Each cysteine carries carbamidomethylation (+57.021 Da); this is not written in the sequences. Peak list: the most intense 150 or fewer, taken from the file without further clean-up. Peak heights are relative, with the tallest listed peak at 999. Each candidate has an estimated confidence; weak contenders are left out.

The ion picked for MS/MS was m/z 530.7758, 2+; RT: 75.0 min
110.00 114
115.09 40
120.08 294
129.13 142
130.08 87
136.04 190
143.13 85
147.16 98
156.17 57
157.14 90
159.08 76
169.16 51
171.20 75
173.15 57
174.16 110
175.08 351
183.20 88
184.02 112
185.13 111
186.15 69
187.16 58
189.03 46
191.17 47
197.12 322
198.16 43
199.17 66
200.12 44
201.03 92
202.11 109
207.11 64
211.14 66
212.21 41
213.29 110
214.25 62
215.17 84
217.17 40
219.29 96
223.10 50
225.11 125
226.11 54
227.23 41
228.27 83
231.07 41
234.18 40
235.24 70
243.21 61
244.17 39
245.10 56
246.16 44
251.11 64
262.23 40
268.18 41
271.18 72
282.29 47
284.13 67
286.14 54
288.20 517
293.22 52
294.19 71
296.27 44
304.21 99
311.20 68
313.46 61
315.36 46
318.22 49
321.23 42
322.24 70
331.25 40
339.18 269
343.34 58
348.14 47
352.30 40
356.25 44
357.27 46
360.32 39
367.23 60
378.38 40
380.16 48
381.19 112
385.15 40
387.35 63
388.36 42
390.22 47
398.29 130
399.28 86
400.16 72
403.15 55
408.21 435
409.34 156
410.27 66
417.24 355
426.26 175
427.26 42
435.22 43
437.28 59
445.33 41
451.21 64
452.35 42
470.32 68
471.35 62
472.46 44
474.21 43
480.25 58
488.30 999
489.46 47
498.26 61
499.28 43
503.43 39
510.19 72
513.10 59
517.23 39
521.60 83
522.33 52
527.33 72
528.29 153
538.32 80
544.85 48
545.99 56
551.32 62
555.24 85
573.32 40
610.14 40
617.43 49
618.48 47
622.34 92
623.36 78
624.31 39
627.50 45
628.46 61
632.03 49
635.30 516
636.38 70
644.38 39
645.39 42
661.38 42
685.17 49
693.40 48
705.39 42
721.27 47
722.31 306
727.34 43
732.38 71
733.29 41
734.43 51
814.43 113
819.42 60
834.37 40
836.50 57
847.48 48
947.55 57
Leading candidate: [-17.0265]-QLNSFAELR - 99%
Mods: cyclisation to pyroglutamate on the N-terminus | Formula: C47H73N13O15 | Error: +2.0 ppm | Bonds covered: 7 of 8 | Measured neutral mass: 1059.537 Da | Residues whose order the peaks leave open: Q1-L2
Interpreted peaks: imm F (120.08), y1-H2O (157.14), y1 (175.08), a2 (197.12), b2-H2O (207.11), b2 (225.11), y2-NH3 (271.18), y2 (288.20), a3 (311.20), b3-H2O (321.23), b3 (339.18), b4-H2O (408.21), b4-H2O+i (409.34), y3 (417.24), b4 (426.26), b4+i (427.26), y4 (488.30), y4+i (489.46), prec-H2O²⁺ (521.60), b5-H2O (555.24), b5 (573.32), y5 (635.30), y5+i (636.38), b6 (644.38), y6-NH3 (705.39), y6 (722.31), y7-NH3 (819.42), y7 (836.50)

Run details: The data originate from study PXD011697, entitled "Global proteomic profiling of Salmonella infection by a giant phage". Organism of origin: Salmonella phage SPN3US. Experimental condition: material: cells; medium: M9CA medium with glucose. The digest was prepared with trypsin. Mass spectrometer used: Orbitrap Fusion Lumos. The fragment scans are low resolution (about ±0.5 m/z).